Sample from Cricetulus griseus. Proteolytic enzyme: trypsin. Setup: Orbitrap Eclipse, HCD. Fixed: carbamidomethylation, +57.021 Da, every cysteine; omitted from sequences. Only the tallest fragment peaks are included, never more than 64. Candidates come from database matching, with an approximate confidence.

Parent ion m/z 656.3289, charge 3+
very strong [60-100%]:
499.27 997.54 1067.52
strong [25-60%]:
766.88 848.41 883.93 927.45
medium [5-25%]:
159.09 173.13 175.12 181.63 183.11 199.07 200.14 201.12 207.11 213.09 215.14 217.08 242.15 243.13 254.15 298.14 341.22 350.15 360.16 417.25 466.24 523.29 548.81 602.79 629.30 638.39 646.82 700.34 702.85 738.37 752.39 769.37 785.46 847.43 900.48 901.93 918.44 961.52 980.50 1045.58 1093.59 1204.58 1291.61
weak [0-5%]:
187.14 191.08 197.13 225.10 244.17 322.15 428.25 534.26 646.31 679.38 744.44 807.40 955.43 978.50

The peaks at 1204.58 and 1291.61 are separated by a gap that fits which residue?
Subtraction gives 87.03, which matches the residue mass of serine (S) (87.03).

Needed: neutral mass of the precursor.
Neutral mass = 3 × (m/z − 1.00728) = 1965.965 Da.

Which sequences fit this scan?
ISAYGALSHPYFQDLER [almost certain, 99%]

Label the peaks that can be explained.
{"y_1": 175.12, "y_3": 417.25, "y_6": 807.40, "y_8": 1067.52, "y_8 2+": 534.26, "y_9": 1204.58, "y_9 2+": 602.79, "y_10": 1291.61, "y_10 2+": 646.31, "y_11 2+": 702.85, "y_12 2+": 738.37, "y_13 2+": 766.88, "y_14 2+": 848.41, "y_15 2+": 883.93, "y_16 2+": 927.45, "b_2": 201.12, "y_5-NH3 2+": 322.15, "y_16-H2O 2+": 918.44, "b_2-H2O": 183.11, "b_3-H2O": 254.15, "a_2": 173.13, "a_3": 244.17, "internal LE-CO": 215.14, "internal SH": 225.10, "internal GAL": 242.15, "internal LE": 243.13}
Probable co-eluting peptide: ESVPDFPLSPPK/2 at m/z 656.84, with b_2 217.08, y_3 341.22, y_4 428.25, y_6 638.39, y_7 785.46, y_8 900.48, y_9 997.54